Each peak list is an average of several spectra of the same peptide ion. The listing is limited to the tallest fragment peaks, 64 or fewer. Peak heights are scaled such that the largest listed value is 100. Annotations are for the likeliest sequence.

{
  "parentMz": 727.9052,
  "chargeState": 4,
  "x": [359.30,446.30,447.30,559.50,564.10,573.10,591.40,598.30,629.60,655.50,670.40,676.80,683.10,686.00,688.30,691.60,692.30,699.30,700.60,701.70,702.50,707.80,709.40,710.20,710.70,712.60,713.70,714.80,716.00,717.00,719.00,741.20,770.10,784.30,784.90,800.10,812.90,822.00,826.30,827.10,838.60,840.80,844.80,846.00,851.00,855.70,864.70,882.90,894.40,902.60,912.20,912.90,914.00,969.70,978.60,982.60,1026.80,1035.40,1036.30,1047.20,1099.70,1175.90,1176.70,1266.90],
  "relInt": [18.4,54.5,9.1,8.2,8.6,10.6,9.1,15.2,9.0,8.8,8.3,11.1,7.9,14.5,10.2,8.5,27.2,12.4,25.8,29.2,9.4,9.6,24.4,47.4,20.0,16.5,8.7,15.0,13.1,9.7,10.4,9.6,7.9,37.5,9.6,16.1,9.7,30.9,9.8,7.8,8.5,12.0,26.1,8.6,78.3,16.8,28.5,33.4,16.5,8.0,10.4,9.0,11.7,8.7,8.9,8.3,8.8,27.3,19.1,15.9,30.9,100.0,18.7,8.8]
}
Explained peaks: y3 at 359.30 | y4 at 446.30 | y5 at 559.50 | y6 at 688.30 | y11++ at 629.60 | y12++ at 686.00 | y14++ at 800.10 | y15++ at 864.70 | y16++ at 914.00 | y17++ at 978.60 | y20++ at 1099.70 | b5 at 598.30 | b11++ at 591.40 | b14++ at 770.10 | b16++ at 882.90 | b18++ at 982.60 | b19++ at 1047.20 | b21++ at 1175.90 | b21+++ at 784.30 | b22+++ at 822.00 | b23+++ at 851.00 | y6-H2O at 670.40 | b23-H2O++ at 1266.90 | y4 isotope at 447.30
Best candidate: KLENLLQGGEVEEVILQAEKELSLAR
ID confidence: 99%
Next best: none close
Formula: C127H218N34O43
Cleavages seen: 15 of 25
Species: Rattus norvegicus

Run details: The sample originates from Rattus norvegicus. The method of fragmentation was CID. The fragment scans are low resolution (about ±0.5 m/z).